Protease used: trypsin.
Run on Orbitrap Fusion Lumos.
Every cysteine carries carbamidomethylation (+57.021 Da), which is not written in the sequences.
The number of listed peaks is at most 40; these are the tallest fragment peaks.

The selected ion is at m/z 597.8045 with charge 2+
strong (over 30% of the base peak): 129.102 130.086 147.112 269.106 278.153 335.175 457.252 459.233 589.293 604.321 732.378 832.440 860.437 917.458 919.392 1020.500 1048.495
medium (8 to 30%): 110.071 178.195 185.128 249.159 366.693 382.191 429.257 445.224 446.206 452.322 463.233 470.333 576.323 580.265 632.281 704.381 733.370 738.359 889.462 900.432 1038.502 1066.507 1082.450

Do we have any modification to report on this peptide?
None.

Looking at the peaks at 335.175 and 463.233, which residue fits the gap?
A residue mass of 128.059, that of glutamine (Q), matches the observed gap of 128.058.

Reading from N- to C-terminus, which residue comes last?
K, lysine.

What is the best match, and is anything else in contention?
RNSVFQQGMK
Probability: 0.99

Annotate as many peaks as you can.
{"y1 +K": 147.112, "y2 +M": 278.153, "y3 +G": 335.175, "y4 +Q": 463.233, "y6 +FQ": 738.359, "y9 +NSV": 1038.502, "b4": 457.252, "b5 +F": 604.321, "b6 +Q": 732.378, "b6^2+": 366.693, "b7 +Q": 860.437, "b8 +G": 917.458, "b8^2+": 459.233, "b9 +M": 1048.495, "y1-18": 129.102, "y1-17": 130.086, "y4-18": 445.224, "y4-17": 446.206, "y9-18": 1020.500, "b8-17": 900.432, "a4": 429.257, "a5": 576.323, "a6": 704.381, "a7": 832.440, "a8": 889.462, "prec-17^2+": 589.293}

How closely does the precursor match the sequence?
By calculation the m/z is 597.8060, which means an error of -2.6 ppm.

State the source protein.
Sodium/potassium-transporting ATPase subunit alpha-1 (ATP1A1, P05023), residues 941 to 950 (other genes whose proteins hold it: 2).

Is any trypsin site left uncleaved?
1 (after R1).